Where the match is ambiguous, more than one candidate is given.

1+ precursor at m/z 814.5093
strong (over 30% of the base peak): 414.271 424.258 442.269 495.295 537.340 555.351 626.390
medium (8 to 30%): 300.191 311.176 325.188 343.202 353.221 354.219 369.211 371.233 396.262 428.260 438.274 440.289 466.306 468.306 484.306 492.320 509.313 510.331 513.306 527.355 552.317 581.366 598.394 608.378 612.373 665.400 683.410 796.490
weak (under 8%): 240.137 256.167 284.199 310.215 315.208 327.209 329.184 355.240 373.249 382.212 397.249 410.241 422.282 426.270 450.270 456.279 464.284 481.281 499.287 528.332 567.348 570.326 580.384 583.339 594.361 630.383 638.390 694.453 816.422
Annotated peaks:
| m/z | ion |
|---|---|
| 284.199 | b3 |
| 329.184 | internal-AVSA |
| 353.221 | b4-H2O |
| 354.219 | b4-H2O M+1 |
| 355.240 | y4-H2O |
| 371.233 | b4 |
| 373.249 | y4 |
| 414.271 | a5 |
| 424.258 | b5-H2O |
| 442.269 | b5 |
| 513.306 | y6-H2O |
| 527.355 | a6 |
| 537.340 | b6-H2O |
| 555.351 | b6 |
| 594.361 | b7-H2O |
| 612.373 | b7 |
| 630.383 | y7 |
| 665.400 | b8-H2O |
| 683.410 | b8 |
| 796.490 | parent-H2O |
Rank 1: LAVSALGAI (about even); alternatively AIVSAIQI (less likely); alternatively ALASVLAGL (less likely); alternatively LAASVALAV (less likely)

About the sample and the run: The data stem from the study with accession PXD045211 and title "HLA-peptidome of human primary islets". In terms of species, the sample is from Homo sapiens. Measurement was carried out with no protease digestion. These spectra were measured on timsTOF SCP.